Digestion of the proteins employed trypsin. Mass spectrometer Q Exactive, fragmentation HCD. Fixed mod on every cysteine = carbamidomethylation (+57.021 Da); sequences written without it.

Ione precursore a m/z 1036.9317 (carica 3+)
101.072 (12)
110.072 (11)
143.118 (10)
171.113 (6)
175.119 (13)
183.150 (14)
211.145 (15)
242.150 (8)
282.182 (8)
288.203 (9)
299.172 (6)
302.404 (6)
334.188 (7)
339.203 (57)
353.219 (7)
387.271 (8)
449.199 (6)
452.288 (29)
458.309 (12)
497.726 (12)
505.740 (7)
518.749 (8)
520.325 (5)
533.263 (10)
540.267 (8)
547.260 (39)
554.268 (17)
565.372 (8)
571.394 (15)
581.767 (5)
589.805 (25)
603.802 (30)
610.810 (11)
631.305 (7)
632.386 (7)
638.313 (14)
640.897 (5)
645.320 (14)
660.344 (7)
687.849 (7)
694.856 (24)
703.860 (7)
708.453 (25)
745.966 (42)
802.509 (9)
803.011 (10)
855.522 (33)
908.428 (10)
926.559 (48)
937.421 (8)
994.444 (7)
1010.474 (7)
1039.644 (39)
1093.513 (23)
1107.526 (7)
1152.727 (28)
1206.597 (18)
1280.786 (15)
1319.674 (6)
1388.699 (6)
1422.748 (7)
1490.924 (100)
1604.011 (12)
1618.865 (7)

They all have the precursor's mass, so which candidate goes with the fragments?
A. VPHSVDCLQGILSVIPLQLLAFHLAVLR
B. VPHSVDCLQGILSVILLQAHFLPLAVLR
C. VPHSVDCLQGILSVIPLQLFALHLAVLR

A
b and y ions matched in the spectrum: 28 for A, 20 for B and 26 for C.

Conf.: confident
Peak annotations: 175.119 [y(1)] | 288.203 [y(2)] | 387.271 [y(3)] | 458.309 [y(4)] | 571.394 [y(5)] | 708.453 [y(6)] | 855.522 [y(7)] | 926.559 [y(8)] | 1039.644 [y(9)] | 520.325 [y(9)(2+)] | 1152.727 [y(10)] | 1280.786 [y(11)] | 640.897 [y(11)(2+)] | 1490.924 [y(13)] | 745.966 [y(13)(2+)] | 1604.011 [y(14)] | 802.509 [y(14)(2+)] | 334.188 [b(3)] | 908.428 [b(8)] | 518.749 [b(9)(2+)] | 1093.513 [b(10)] | 547.260 [b(10)(2+)] | 1206.597 [b(11)] | 603.802 [b(11)(2+)] | 1319.674 [b(12)] | 660.344 [b(12)(2+)] | 703.860 [b(13)(2+)] | 1618.865 [b(15)] | 632.386 [y(11)-NH3(2+)] | 1388.699 [b(13)-H2O] | 694.856 [b(13)-H2O(2+)] | 143.118 [int GI-CO] | 171.113 [int GI] | 183.150 [int IP-CO] | 211.145 [int IP] | 242.150 [int LQ] | 299.172 [int LQG] | 339.203 [int PLQ] | 452.288 [int IPLQ] | 565.372 [int PLQLL] | 101.072 [immonium Q] | 110.072 [immonium H] | 803.011 [y(14)(2+) 13C]